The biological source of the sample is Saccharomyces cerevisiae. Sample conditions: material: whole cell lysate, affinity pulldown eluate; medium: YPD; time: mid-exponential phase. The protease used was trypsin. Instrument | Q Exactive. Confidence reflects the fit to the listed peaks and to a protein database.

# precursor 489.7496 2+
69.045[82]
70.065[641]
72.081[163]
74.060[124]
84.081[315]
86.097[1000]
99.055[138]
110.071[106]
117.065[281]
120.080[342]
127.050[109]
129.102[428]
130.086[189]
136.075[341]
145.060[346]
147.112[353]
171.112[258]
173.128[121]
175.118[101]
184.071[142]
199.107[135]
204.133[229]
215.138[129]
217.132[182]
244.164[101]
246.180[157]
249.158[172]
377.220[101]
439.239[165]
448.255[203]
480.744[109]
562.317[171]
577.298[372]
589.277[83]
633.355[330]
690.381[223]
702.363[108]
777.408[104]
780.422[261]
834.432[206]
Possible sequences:
  GSGSIEAMVK, 99%
PTMs: none; Theoretical neutral mass: 977.4852 Da; Error: -0.5 ppm; Explained intensity: 53%; Bonds covered: 8 of 9; From protein: Uncharacterized protein RSN1 (RSN1, Q03516); Location: 227-236; Species: Saccharomyces cerevisiae
Peaks accounted for: y1 at 147.112, y2 at 246.180, y3 at 377.220, y4 at 448.255, y5 at 577.298, y6 at 690.381, y7 at 777.408, y8 at 834.432, b2 at 145.060, y1-H2O at 129.102, y1-NH3 at 130.086, b2-H2O at 127.050, b3-H2O at 184.071, a2 at 117.065, precursor-H2O^2 at 480.744, imm. V at 72.081, imm. K-NH3 at 84.081, imm. L/I at 86.097